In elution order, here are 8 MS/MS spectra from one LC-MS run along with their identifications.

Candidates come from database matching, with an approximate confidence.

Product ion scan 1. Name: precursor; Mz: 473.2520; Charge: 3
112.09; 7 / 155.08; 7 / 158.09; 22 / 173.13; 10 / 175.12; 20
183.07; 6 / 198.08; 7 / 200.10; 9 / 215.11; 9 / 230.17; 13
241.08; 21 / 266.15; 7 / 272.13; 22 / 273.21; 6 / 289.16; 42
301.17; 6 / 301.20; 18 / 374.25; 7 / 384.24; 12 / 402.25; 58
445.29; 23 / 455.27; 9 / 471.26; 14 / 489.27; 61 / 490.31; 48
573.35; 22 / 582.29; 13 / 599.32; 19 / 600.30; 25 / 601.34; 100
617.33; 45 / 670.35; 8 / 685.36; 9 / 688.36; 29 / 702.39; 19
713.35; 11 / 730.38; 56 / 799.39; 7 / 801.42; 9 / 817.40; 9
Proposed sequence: [+229.1629]-ATAQEAQSLGGR [0.99]
Precursor mass error: -12.8 ppm; Neutral mass: 1416.734 Da
Assigned peaks:
- 175.12: y1 +R
- 289.16: y3 +GG
- 489.27: y5 +SL
- 617.33: y6 +Q
- 688.36: y7 +A
- 817.40: y8 +E
- 301.20: b1 +[+229.1629]-A
- 402.25: b2 +T
- 601.34: b4 +AQ
- 730.38: b5 +E
- 801.42: b6 +A
- 158.09: y1-17
- 215.11: y2-17
- 272.13: y3-17
- 471.26: y5-18
- 599.32: y6-18
- 600.30: y6-17
- 670.35: y7-18
- 799.39: y8-18
- 384.24: b2-18
- 455.27: b3-18
- 713.35: b5-17
- 273.21: a1
- 374.25: a2
- 445.29: a3
- 573.35: a4
- 702.39: a5
- 200.10: int AQ
- 112.09: imm R-17
- 230.17: cleaved tag

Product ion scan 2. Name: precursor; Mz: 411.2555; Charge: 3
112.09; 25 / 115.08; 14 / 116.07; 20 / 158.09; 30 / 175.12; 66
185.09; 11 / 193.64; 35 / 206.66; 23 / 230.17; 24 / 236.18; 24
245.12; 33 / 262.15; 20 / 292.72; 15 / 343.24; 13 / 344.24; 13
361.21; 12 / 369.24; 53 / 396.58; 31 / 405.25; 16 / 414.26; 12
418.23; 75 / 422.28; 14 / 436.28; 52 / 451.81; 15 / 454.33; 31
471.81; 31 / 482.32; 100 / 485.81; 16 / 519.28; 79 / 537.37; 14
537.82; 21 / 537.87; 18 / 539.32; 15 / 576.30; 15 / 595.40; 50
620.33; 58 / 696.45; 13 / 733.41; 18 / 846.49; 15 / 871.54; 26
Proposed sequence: [+229.1629]-RLLTTGVSR [0.99]
Precursor mass error: -13.3 ppm; Neutral mass: 1230.745 Da
Assigned peaks:
- 175.12: y1 +R
- 262.15: y2 +S
- 361.21: y3 +V
- 418.23: y4 +G
- 519.28: y5 +T
- 620.33: y6 +T
- 733.41: y7 +L
- 846.49: y8 +L
- 193.64: b1(2+) +[+229.1629]-R
- 871.54: b6
- 436.28: b6(2+)
- 485.81: b7(2+) +V
- 158.09: y1-17
- 245.12: y2-17
- 482.32: b2-17
- 595.40: b3-17
- 696.45: b4-17
- 405.25: precursor-18(3+)
- 112.09: imm R-17
- 230.17: cleaved tag

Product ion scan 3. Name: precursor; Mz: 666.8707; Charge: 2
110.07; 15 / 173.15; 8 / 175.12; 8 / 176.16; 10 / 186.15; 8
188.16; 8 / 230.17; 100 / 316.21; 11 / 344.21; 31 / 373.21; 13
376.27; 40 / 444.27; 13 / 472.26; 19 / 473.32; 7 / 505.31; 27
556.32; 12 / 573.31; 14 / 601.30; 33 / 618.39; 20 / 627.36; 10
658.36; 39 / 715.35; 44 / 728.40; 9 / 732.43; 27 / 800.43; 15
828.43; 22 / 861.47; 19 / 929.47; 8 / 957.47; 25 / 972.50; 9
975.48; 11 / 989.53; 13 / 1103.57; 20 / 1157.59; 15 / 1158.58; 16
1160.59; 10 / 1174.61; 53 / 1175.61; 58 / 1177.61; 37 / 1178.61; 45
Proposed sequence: [+229.1629]-NQENLEK[+229.1629] [0.99]
Precursor mass error: -13.7 ppm; Neutral mass: 1331.727 Da
Assigned peaks:
- 376.27: y1 +K[+229.1629]
- 505.31: y2 +E
- 618.39: y3 +L
- 732.43: y4 +N
- 861.47: y5 +E
- 989.53: y6 +Q
- 344.21: b1 +[+229.1629]-N
- 472.26: b2 +Q
- 601.30: b3 +E
- 715.35: b4 +N
- 828.43: b5 +L
- 957.47: b6 +E
- 972.50: y6-17
- 316.21: a1
- 444.27: a2
- 573.31: a3
- 800.43: a5
- 929.47: a6
- 658.36: precursor-17(2+)
- 230.17: cleaved tag
Likely interfering peptide: [+229.1629]-SAPAATVC[+57.0215]PEHC[+57.0215]DPTR, charge 3, m/z 666.64; its peaks: y1 175.12, y3 373.21, b4 556.32, b5 627.36, b6 728.40

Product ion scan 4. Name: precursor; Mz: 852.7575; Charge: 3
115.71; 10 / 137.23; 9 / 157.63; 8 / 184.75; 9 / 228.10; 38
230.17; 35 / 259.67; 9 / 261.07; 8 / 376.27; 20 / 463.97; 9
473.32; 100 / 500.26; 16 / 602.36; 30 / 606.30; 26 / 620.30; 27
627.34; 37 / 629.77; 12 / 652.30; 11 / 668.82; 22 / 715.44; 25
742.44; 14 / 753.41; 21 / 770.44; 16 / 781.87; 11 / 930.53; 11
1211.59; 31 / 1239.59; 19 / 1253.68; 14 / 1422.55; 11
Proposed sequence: [+229.1629]-RQQQPC[+57.0215]M[+15.9949]EPPESQLEPK[+229.1629] [0.90]
Precursor mass error: -14.5 ppm; Neutral mass: 2555.251 Da
Assigned peaks:
- 376.27: y1 +K[+229.1629]
- 473.32: y2 +P
- 602.36: y3 +E
- 715.44: y4 +L
- 930.53: y6 +SQ
- 1253.68: y9 +PPE
- 627.34: y9(2+)
- 770.44: b4
- 652.30: b8(2+)
- 753.41: b4-17
- 1239.59: b8-64
- 742.44: a4
- 230.17: cleaved tag

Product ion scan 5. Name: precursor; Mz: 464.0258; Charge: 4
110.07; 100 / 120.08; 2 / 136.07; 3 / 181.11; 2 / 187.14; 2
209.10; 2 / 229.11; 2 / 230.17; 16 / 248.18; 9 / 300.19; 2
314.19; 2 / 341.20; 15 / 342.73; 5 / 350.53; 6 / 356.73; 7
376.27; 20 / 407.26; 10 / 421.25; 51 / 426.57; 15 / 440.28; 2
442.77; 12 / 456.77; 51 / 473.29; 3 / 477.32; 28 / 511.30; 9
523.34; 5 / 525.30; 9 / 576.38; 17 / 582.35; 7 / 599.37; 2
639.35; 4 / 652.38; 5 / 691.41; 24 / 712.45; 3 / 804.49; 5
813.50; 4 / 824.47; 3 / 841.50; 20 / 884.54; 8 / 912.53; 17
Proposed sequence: [+229.1629]-RAAALEAHLDVTK[+229.1629] [0.99]
Precursor mass error: -10.5 ppm; Neutral mass: 1852.074 Da
Assigned peaks:
- 376.27: y1 +K[+229.1629]
- 477.32: y2 +T
- 576.38: y3 +V
- 691.41: y4 +D
- 804.49: y5 +L
- 599.37: b4
- 300.19: b4(2+)
- 712.45: b5 +L
- 356.73: b5(2+)
- 841.50: b6 +E
- 421.25: b6(2+)
- 912.53: b7 +A
- 456.77: b7(2+)
- 525.30: b8(2+) +H
- 350.53: b8(3+)
- 639.35: b10(2+) +LD
- 426.57: b10(3+)
- 440.28: b2-17
- 582.35: b4-17
- 824.47: b6-17
- 813.50: a6
- 884.54: a7
- 181.11: int AH-28
- 209.10: int AH
- 229.11: int LD
- 110.07: imm H
- 230.17: cleaved tag

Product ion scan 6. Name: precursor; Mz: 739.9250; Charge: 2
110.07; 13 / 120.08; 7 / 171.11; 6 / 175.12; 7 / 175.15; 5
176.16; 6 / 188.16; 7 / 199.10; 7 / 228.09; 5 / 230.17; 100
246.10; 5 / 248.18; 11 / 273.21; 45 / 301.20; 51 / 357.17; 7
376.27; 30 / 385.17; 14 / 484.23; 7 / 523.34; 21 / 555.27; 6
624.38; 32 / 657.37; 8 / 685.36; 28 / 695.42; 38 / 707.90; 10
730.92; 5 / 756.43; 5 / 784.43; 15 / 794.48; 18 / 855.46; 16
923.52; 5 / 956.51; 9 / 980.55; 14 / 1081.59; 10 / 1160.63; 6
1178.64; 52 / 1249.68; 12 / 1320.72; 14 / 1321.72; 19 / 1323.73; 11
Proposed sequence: [+229.1629]-APTGEVATFK[+229.1629] [0.99]
Precursor mass error: -13.0 ppm; Neutral mass: 1477.835 Da
Assigned peaks:
- 376.27: y1 +K[+229.1629]
- 523.34: y2 +F
- 624.38: y3 +T
- 695.42: y4 +A
- 794.48: y5 +V
- 923.52: y6 +E
- 980.55: y7 +G
- 1081.59: y8 +T
- 1178.64: y9 +P
- 301.20: b1 +[+229.1629]-A
- 685.36: b5
- 784.43: b6 +V
- 855.46: b7 +A
- 956.51: b8 +T
- 1160.63: y9-18
- 273.21: a1
- 657.37: a5
- 756.43: a6
- 730.92: precursor-18(2+)
- 171.11: int VA
- 199.10: int PT
- 357.17: int GEVA
- 385.17: int PTGE
- 484.23: int PTGEV
- 555.27: int PTGEVA
- 120.08: imm F
- 230.17: cleaved tag

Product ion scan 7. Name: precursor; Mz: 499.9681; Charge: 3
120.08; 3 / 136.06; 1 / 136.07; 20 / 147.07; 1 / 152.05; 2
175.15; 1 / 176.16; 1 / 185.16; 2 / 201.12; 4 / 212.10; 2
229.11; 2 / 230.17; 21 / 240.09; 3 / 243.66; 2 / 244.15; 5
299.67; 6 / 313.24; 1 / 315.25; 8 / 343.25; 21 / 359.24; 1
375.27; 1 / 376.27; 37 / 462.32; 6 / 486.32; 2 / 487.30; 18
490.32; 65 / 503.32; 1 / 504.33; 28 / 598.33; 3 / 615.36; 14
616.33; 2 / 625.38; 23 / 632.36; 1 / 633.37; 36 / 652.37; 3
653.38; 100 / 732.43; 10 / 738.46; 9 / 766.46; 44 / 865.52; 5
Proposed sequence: [+229.1629]-IFYLVEQK[+229.1629] [0.99]
Precursor mass error: -12.3 ppm; Neutral mass: 1496.882 Da
Assigned peaks:
- 376.27: y1 +K[+229.1629]
- 504.33: y2 +Q
- 633.37: y3 +E
- 732.43: y4 +V
- 343.25: b1 +[+229.1629]-I
- 490.32: b2 +F
- 653.38: b3 +Y
- 766.46: b4 +L
- 865.52: b5 +V
- 359.24: y1-17
- 486.32: y2-18
- 487.30: y2-17
- 244.15: y2-17(2+)
- 615.36: y3-18
- 616.33: y3-17
- 315.25: a1
- 462.32: a2
- 625.38: a3
- 738.46: a4
- 201.12: int VE-28
- 229.11: int VE
- 120.08: imm F
- 136.07: imm Y
- 230.17: cleaved tag

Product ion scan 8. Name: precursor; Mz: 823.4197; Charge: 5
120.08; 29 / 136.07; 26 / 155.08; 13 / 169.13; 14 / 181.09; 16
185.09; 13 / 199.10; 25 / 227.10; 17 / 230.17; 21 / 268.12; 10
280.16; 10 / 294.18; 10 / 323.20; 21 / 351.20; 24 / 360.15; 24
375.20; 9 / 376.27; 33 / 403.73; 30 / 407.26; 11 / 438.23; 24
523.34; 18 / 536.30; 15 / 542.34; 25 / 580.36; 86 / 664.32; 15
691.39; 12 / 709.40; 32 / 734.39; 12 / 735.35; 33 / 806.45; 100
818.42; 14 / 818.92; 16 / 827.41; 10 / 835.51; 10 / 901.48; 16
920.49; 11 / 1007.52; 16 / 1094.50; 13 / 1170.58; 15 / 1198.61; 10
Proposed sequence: [+42.0106]-AAPGPVSPEAPFDPSK[+229.1629]PPVIEGFSPTVYSNPEGFK[+229.1629] [0.90]
Precursor mass error: -13.8 ppm; Neutral mass: 4112.062 Da
Assigned peaks:
- 376.27: y1 +K[+229.1629]
- 523.34: y2 +F
- 580.36: y3 +G
- 709.40: y4 +E
- 806.45: y5 +P
- 403.73: y5(2+)
- 920.49: y6 +N
- 1007.52: y7 +S
- 1170.58: y8 +Y
- 185.09: b2 +[+42.0106]-AA
- 691.39: y4-18
- 155.08: int PG
- 181.09: int PT-18
- 199.10: int PT
- 227.10: int PE
- 294.18: int PPV
- 351.20: int PGPV
- 360.15: int PFD
- 407.26: int PPVI
- 438.23: int PGPVS
- 536.30: int PPVIE
- 542.34: int PSK[+229.1629]
- 835.51: int PSK[+229.1629]PPV
- 901.48: int PFDPSK[+229.1629]
- 120.08: imm F
- 136.07: imm Y
- 230.17: cleaved tag

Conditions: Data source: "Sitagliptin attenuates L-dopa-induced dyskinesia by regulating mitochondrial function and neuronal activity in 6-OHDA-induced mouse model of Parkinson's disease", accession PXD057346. The sample under study is from Mus musculus. The sample: run type: fraction series; material: striatum; mixed conditions: vehicle + L-dopa and sitagliptin + L-dopa; fraction: fraction 01. Enzymatic digestion was performed using trypsin. Fragmentation was carried out by HCD, with Orbitrap Exploris 240 as the instrument.